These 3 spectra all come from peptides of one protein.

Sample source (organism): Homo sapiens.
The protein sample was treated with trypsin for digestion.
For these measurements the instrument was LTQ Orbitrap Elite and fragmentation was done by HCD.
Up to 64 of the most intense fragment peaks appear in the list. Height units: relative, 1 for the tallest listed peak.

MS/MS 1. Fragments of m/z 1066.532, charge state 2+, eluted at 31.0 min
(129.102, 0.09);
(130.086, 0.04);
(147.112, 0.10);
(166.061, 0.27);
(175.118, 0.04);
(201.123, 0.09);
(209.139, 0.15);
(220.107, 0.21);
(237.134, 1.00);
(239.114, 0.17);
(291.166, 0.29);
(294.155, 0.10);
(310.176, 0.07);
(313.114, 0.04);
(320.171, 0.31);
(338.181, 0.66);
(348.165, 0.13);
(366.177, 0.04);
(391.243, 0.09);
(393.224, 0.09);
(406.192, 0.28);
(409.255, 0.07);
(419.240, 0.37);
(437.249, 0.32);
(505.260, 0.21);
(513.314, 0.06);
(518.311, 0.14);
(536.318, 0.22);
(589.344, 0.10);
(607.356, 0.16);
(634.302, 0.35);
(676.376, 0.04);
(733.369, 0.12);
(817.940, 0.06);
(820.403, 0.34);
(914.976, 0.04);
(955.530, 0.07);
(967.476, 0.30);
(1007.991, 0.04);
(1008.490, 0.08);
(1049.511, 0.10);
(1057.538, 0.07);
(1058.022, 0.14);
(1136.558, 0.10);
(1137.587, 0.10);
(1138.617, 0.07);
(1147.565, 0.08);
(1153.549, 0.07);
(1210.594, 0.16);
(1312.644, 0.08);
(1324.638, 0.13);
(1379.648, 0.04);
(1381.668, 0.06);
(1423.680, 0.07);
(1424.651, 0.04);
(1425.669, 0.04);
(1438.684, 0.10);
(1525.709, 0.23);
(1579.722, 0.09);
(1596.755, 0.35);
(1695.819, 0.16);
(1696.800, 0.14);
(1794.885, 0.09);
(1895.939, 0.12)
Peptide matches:
1. VHTVVASNNGSVFSVEVDGSK (99%)
Peak labels: 147.112 [y1], 291.166 [y3], 406.192 [y4], 505.260 [y5], 634.302 [y6], 733.369 [y7], 820.403 [y8], 967.476 [y9], 1210.594 [y12], 1324.638 [y13], 1438.684 [y14], 1525.709 [y15], 1596.755 [y16], 1695.819 [y17], 1794.885 [y18], 1895.939 [y19], 237.134 [b2], 338.181 [b3], 437.249 [b4], 536.318 [b5], 607.356 [b6], 129.102 [y1-18], 130.086 [y1-17], 1579.722 [y16-17], 1007.991 [y20-18^2+], 1008.490 [y20-17^2+], 320.171 [b3-18], 419.240 [b4-18], 518.311 [b5-18], 589.344 [b6-18], 676.376 [b7-18], 209.139 [a2], 409.255 [a4], 1058.022 [precursor-17^2+], 201.123 [int. TV], 239.114 [int. HT]

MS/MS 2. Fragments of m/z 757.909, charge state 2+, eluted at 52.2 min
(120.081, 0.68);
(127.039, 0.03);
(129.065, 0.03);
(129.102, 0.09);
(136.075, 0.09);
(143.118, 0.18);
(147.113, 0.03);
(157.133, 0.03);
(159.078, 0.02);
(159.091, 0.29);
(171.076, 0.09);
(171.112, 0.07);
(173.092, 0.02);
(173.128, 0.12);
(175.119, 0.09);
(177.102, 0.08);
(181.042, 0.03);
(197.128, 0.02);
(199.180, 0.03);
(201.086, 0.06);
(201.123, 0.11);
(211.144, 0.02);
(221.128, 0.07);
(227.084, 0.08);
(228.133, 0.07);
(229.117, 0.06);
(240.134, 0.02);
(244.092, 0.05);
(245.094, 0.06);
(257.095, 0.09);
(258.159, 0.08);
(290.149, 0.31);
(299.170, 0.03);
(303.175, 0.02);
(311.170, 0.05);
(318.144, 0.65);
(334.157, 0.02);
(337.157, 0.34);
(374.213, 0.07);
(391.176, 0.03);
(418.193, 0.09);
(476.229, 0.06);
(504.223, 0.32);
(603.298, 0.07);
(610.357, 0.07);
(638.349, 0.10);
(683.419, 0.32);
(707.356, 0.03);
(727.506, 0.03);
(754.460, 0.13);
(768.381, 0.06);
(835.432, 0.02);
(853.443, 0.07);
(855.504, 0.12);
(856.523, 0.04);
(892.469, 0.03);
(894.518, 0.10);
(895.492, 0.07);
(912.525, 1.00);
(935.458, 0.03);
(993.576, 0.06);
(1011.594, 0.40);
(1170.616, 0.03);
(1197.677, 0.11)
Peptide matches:
1. [Acetyl]-AGFWVGTAPLVAAGR (99%)
Peak labels: 175.119 [y1], 303.175 [y3], 374.213 [y4], 683.419 [y7], 754.460 [y8], 855.504 [y9], 912.525 [y10], 1011.594 [y11], 1197.677 [y12], 171.076 [b2], 318.144 [b3], 504.223 [b4], 894.518 [y10-18], 895.492 [y10-17], 993.576 [y11-18], 290.149 [a3], 476.229 [a4], 129.065 [int. AG], 143.118 [int. VA-28], 159.078 [int. GT], 171.112 [int. VA], 173.092 [int. TA], 211.144 [int. PL], 299.170 [int. VAAG], 334.157 [int. FW], 391.176 [int. GFW], 120.081 [imm(F)], 159.091 [imm(W)]

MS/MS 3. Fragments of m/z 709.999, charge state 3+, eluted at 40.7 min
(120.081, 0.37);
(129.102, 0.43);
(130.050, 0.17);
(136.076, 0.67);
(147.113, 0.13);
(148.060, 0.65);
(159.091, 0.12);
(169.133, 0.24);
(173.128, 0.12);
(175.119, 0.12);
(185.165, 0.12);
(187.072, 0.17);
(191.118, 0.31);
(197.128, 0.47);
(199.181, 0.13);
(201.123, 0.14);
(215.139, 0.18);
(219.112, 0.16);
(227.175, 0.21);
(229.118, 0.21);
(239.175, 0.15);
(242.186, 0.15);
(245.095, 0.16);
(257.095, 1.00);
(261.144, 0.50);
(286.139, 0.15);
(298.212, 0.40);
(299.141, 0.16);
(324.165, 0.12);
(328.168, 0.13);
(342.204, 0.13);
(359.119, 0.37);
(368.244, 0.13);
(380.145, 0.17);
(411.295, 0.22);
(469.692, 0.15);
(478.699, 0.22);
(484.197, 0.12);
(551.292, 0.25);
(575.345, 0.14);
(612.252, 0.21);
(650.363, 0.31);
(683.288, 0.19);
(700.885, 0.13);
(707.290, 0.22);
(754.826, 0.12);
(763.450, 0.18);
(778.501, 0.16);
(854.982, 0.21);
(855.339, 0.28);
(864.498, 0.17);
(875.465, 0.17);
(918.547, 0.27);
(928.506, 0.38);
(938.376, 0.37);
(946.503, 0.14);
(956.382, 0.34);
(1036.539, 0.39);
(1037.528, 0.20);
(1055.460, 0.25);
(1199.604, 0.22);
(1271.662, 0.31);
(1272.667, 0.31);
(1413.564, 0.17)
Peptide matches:
1. SVHC[Carbamidomethyl]QAGDTVGEGDLLVELE (99%)
Peak labels: 148.060 [y1], 261.144 [y2], 324.165 [b3], 484.197 [b4], 612.252 [b5], 683.288 [b6], 855.339 [b8], 956.382 [b9], 478.699 [b9^2+], 1055.460 [b10], 1413.564 [b14], 707.290 [b14^2+], 130.050 [y1-18], 938.376 [b9-18], 469.692 [b9-18^2+], 754.826 [b15-18^2+], 286.139 [int. VGE], 342.204 [int. DLL], 359.119 [int. GEGD]

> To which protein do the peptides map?
Propionyl-CoA carboxylase alpha chain, mitochondrial (PCCA, P05165).

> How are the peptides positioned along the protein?
AGFWVGTAPLVAAGR (2-16), VHTVVASNNGSVFSVEVDGSK (569-589), SVHCQAGDTVGEGDLLVELE (709-728).

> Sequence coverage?
Covered residues: 56/728 (8%).